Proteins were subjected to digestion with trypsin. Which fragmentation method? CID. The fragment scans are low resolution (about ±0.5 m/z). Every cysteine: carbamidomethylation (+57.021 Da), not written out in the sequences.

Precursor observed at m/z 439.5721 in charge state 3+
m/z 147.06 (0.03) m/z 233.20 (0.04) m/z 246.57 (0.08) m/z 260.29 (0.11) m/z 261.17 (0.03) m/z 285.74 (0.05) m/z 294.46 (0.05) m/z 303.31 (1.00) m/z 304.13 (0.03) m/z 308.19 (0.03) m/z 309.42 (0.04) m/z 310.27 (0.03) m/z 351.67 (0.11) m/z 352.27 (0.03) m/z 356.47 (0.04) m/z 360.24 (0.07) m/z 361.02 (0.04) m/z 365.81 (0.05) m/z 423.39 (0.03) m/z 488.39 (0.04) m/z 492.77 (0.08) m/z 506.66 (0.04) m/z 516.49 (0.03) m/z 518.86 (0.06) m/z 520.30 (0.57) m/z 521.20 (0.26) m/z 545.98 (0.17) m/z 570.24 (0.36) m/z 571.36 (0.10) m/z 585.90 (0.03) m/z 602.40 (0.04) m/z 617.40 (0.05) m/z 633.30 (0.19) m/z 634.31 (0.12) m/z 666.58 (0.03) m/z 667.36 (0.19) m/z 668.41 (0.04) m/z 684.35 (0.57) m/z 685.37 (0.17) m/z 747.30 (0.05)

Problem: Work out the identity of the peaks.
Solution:
b4: 520.30
y5: 684.35
y4: 570.24
b4 isotope: 521.20
b5: 633.30
y5-NH3: 667.36
y5 isotope: 685.37
y2: 260.29
y4 isotope: 571.36
y4++: 285.74
b6: 747.30
y5-NH3 isotope: 668.41
y3: 423.39
y1: 147.06
b9++: 585.90

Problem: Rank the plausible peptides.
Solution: SREFINFYLK [confident, 99%]